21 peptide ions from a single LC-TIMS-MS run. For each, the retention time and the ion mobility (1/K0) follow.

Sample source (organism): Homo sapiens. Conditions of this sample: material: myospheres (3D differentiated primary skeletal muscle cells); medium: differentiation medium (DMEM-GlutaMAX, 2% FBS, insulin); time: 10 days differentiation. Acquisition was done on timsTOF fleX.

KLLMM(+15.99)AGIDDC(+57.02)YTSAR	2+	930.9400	24.7	1.089
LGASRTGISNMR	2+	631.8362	27.9	0.891
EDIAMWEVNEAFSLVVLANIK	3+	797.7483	42.1	1.007
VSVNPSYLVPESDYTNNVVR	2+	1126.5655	31.7	1.219
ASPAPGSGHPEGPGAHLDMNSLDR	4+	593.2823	19.3	0.868
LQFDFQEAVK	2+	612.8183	30.9	0.893
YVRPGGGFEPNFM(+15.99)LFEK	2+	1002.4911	32.5	1.137
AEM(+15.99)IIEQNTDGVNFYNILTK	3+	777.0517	37.1	0.875
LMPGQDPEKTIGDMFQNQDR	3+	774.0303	31.6	0.911
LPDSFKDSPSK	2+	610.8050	12.3	0.875
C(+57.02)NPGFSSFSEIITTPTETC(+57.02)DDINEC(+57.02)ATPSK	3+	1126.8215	35.2	1.151
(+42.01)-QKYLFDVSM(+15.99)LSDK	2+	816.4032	24.9	1.026
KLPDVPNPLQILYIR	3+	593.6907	40.6	0.868
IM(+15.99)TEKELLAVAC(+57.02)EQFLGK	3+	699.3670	35.6	0.932
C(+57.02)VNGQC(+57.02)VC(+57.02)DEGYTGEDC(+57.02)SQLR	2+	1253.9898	18.9	1.208
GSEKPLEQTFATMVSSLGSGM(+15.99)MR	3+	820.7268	39.9	0.929
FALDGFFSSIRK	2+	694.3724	35.5	0.967
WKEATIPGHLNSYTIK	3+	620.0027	22.3	0.857
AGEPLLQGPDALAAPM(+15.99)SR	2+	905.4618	36.3	1.089
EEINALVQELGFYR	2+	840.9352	40.6	1.049
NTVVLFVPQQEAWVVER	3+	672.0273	37.4	0.887